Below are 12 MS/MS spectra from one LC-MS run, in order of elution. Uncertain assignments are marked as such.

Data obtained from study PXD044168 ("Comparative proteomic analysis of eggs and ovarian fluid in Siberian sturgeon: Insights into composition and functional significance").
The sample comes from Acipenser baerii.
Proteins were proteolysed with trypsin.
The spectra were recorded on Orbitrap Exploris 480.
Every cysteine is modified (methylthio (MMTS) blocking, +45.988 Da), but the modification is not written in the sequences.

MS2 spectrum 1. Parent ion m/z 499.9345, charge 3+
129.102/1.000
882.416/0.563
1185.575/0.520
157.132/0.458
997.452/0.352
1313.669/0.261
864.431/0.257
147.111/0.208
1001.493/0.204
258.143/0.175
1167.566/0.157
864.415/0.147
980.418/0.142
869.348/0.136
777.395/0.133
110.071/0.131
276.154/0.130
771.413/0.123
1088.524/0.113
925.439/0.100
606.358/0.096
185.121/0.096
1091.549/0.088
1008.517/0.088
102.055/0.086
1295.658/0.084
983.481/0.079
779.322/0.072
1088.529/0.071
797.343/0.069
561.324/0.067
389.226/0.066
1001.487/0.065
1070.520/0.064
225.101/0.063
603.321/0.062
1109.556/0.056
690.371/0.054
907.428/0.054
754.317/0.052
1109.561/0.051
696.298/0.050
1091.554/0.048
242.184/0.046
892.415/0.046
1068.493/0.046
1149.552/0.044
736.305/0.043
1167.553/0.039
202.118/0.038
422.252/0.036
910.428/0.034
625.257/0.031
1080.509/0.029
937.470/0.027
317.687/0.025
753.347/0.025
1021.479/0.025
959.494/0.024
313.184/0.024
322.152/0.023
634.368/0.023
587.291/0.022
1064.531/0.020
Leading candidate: ALKPSHSSEATIEK [confident]
Ions assigned:
147.11	y1
276.15	y2
561.32	y5
690.37	y6
777.40	y7
864.43	y8
1001.49	y9
1088.52	y10
1185.58	y11
1313.67	y12
634.37	b6
317.69	b6^2
937.47	b9
1008.52	b10
1109.56	b11
129.10	y1-H2O
258.14	y2-H2O
983.48	y9-H2O
1070.52	y10-H2O
1167.57	y11-H2O
1295.66	y12-H2O
1091.55	b11-H2O
603.32	b12-NH3^2
157.13	a2
242.18	LK internal
322.15	PSH internal
625.26	PSHSSE internal
102.06	Imm-E
110.07	Imm-H

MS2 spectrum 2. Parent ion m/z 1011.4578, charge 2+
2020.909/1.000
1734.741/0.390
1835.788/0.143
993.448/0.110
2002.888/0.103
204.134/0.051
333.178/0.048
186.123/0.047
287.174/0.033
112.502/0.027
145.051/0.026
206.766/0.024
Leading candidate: GKTPEEEEKEEAAMEEGK at M+1 [possible]
Ions assigned:
204.13	y2
333.18	y3
1734.74	y15
1835.79	y16
186.12	b2
287.17	b3
2020.91	precursor

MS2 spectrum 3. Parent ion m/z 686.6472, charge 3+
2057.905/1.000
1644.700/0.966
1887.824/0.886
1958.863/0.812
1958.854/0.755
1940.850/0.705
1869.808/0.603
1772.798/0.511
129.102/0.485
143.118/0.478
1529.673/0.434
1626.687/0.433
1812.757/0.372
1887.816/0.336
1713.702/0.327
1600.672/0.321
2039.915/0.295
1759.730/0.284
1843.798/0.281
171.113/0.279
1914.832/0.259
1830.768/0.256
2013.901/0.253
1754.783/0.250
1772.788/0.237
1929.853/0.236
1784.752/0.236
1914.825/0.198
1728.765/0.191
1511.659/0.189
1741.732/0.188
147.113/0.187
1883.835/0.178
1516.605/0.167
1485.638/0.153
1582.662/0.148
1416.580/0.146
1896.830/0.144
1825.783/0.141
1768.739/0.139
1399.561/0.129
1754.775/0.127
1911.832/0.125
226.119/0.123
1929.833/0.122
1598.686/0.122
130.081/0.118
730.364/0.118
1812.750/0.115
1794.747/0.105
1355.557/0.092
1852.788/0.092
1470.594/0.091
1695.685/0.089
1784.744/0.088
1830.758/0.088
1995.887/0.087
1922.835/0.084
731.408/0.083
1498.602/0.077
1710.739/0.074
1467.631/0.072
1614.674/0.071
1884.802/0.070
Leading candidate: VADKDIEMYSHGQATQVK plus a calcium ion in place of two protons (+37.947 Da), site not determined [probable]
Protein: Guanylate cyclase (EOD39_8564, A0A662YZ26)
Ions assigned:
147.11	y1
731.41	y7
1416.58	y12
1529.67	y13
1644.70	y14
1772.80	y15
1887.82	y16
1958.86	y17
171.11	b2
1812.75	b16
1911.83	b17
129.10	y1-H2O
1399.56	y12-NH3
1511.66	y13-H2O
1626.69	y14-H2O
1754.78	y15-H2O
1869.81	y16-H2O
1940.85	y17-H2O
1794.75	b16-H2O
143.12	a2
1784.75	a16
1883.84	a17

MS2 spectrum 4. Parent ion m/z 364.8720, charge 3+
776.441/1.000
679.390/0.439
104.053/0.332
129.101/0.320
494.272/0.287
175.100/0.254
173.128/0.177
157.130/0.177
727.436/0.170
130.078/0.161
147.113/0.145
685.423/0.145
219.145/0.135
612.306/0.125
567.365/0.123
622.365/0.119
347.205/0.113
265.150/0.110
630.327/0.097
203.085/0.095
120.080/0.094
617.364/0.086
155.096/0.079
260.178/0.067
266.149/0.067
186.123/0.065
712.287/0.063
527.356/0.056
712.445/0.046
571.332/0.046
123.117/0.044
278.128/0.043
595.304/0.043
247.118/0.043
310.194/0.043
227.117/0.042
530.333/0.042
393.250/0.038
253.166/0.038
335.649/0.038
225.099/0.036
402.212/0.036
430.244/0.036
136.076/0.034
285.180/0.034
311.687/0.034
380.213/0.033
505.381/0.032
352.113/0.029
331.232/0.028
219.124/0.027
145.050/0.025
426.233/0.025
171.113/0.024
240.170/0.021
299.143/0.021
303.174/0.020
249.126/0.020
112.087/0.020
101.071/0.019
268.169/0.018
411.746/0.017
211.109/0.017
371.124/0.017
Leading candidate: MAIPGKFTAR at M+1 [confident]
Ions assigned:
347.21	y3
494.27	y4
622.37	y5
311.69	y5^2
679.39	y6
776.44	y7
203.09	b2
303.17	y5-NH3^2
380.21	y7-NH3^2
186.12	GK internal
249.13	FT internal
430.24	PGKF internal
104.05	Imm-M
112.09	Imm-R-NH3
120.08	Imm-F

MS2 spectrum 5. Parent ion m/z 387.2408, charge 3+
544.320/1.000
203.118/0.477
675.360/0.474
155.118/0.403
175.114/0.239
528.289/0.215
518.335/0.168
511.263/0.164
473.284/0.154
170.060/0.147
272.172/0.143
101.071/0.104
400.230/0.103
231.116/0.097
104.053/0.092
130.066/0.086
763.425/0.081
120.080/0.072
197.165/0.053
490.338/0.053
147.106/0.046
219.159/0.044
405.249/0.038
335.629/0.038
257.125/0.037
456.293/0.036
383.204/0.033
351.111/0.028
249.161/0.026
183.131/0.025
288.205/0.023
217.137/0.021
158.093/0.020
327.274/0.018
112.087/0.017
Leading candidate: KLYLIQQPR at M+1 [confident]
Ions assigned:
272.17	y2
400.23	y3
528.29	y4
405.25	b3
518.34	b4
158.09	y1-NH3
383.20	y3-NH3
511.26	y4-NH3
490.34	a4
101.07	Imm-Q
112.09	Imm-R-NH3

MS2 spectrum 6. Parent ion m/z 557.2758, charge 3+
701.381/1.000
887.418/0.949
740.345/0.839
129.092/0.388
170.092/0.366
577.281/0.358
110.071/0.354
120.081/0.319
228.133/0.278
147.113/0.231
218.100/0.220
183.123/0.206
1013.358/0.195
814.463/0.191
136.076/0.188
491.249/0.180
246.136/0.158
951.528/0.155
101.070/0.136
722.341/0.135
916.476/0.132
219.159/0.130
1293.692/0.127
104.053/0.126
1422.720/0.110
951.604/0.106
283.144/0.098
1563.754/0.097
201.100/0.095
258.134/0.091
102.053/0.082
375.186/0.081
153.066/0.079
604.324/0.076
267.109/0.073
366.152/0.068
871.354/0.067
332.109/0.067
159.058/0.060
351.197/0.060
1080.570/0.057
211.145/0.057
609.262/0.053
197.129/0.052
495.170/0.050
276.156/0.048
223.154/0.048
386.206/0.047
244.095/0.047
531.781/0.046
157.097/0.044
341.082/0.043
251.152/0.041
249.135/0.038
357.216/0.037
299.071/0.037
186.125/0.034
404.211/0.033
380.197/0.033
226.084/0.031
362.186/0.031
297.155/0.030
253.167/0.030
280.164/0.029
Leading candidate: NMENVEHLPLSQEK at M+2 [confident]
Ions assigned:
147.11	y1
276.16	y2
404.21	y3
491.25	y4
604.32	y5
701.38	y6
351.20	y6^2
814.46	y7
951.53	y8
1080.57	y9
1293.69	y11
1422.72	y12
386.21	y3-H2O
531.78	y9-H2O^2
101.07	Imm-Q
104.05	Imm-M
110.07	Imm-H

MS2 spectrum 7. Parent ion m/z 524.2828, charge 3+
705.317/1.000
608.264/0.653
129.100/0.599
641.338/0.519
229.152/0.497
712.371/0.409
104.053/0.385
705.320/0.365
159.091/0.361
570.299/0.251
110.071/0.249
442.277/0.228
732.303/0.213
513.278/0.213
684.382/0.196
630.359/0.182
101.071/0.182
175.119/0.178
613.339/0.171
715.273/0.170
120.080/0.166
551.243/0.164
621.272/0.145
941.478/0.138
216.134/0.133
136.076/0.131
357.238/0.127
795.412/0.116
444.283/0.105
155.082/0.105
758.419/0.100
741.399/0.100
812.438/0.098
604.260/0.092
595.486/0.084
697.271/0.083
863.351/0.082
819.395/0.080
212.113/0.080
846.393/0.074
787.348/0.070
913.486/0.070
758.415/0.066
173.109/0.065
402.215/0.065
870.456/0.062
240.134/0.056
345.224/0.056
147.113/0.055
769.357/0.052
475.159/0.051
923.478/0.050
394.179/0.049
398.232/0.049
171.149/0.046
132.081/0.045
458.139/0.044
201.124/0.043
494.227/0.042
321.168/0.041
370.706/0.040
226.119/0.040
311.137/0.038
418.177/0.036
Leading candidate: RLQDGAATQWSKPL [confident]
Ions assigned:
229.15	y2
444.28	y4
630.36	y5
758.42	y6
513.28	b4
570.30	b5
641.34	b6
321.17	b6^2
712.37	b7
941.48	b9
613.34	y5-NH3
741.40	y6-NH3
370.71	y6-H2O^2
913.49	y8-NH3
795.41	b8-H2O
923.48	b9-H2O
684.38	a7
402.22	WSK internal
101.07	Imm-Q
159.09	Imm-W

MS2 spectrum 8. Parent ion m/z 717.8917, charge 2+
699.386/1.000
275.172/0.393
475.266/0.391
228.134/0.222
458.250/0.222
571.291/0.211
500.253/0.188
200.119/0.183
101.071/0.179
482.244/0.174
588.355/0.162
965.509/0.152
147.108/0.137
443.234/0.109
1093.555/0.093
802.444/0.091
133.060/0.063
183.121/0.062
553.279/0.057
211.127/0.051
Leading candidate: INIQYNTAQQLK at M+1 [probable]
Protein: IgGFc-binding protein-like isoform X1 (FCGBP, A0AAD8FTB8)
Ions assigned:
802.44	y7
965.51	y8
1093.56	y9
228.13	b2
101.07	Imm-Q

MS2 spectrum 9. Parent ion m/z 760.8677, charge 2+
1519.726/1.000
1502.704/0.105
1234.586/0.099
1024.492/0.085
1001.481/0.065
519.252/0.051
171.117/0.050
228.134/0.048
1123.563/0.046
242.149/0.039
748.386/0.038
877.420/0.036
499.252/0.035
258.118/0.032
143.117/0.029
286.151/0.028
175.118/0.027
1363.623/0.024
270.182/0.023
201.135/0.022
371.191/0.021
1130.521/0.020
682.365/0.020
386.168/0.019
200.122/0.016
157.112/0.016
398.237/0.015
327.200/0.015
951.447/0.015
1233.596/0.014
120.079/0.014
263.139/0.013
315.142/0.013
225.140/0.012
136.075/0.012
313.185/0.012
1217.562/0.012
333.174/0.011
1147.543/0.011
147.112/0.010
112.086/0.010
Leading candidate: REPWLFGDENTR at M+1 [confident]
Ions assigned:
175.12	y1
519.25	y4
951.45	y8
1234.59	y10
1363.62	y11
286.15	b2
682.37	b5
1001.48	b8
1130.52	b9
1217.56	y10-NH3
1519.73	precursor
112.09	Imm-R-NH3
120.08	Imm-F

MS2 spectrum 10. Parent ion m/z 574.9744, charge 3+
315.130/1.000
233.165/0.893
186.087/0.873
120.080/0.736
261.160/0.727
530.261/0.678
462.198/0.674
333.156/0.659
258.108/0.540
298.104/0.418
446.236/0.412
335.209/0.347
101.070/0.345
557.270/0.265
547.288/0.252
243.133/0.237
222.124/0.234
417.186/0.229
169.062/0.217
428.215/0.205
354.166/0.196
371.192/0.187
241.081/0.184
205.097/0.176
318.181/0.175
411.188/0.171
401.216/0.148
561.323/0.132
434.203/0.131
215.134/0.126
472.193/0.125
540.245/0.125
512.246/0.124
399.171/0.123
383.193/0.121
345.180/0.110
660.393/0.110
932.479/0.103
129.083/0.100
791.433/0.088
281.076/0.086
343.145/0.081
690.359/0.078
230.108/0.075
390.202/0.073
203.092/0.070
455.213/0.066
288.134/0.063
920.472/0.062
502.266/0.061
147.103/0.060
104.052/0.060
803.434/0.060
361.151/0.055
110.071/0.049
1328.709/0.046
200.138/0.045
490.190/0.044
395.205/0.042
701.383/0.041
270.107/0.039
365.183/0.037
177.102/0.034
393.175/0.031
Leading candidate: VSAHPPTLEMVTEALK [probable]
Ions assigned:
561.32	y5
660.39	y6
791.43	y7
920.47	y8
1328.71	y12
395.21	b4
690.36	b7
803.43	b8
932.48	b9
222.12	y4-NH3^2
104.05	Imm-M
110.07	Imm-H

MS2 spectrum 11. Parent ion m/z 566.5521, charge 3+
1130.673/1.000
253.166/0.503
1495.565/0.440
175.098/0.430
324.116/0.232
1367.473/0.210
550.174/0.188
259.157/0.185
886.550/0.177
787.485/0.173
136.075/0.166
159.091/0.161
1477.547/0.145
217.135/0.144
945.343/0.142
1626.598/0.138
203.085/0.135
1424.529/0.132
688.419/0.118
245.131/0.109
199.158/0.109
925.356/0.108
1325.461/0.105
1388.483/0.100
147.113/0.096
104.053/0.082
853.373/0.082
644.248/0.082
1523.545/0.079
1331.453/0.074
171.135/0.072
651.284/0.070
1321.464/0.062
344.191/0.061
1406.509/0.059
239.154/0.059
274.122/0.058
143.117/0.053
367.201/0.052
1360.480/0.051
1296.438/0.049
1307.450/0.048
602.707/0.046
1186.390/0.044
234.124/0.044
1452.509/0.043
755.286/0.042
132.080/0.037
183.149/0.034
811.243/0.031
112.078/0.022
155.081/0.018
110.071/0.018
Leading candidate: AMAVVGWGDECQGYK with a calcium ion in place of two protons (+37.947 Da) (unlocalised) [probable]
Protein: Vitellogenin (EOD39_12989, A0A662YPP2)
Ions assigned:
147.11	y1
367.20	y3
644.25	y5
811.24	y6
1325.46	y11
1424.53	y12
1495.57	y13
1626.60	y14
203.09	b2
274.12	b3
1331.45	b12
1388.48	b13
1307.45	y11-H2O
1406.51	y12-H2O
1477.55	y13-H2O
1360.48	a13
104.05	Imm-M
136.08	Imm-Y
159.09	Imm-W

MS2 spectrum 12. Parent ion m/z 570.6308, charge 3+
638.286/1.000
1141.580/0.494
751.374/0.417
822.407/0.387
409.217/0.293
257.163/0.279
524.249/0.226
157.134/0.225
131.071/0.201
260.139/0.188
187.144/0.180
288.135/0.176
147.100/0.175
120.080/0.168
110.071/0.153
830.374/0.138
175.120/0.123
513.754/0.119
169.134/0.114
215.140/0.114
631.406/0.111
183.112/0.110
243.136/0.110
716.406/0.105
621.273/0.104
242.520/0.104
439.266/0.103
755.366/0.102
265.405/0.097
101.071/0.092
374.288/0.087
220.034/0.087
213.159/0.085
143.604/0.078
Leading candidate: TWTIVDGLAINDFSR at M+2 [confident]
Ions assigned:
175.12	y1
409.22	y3
524.25	y4
638.29	y5
751.37	y6
822.41	y7
288.14	b2
621.27	y5-NH3
755.37	b7-H2O
260.14	a2
187.14	TI-CO internal
213.16	IV internal
215.14	TI internal
120.08	Imm-F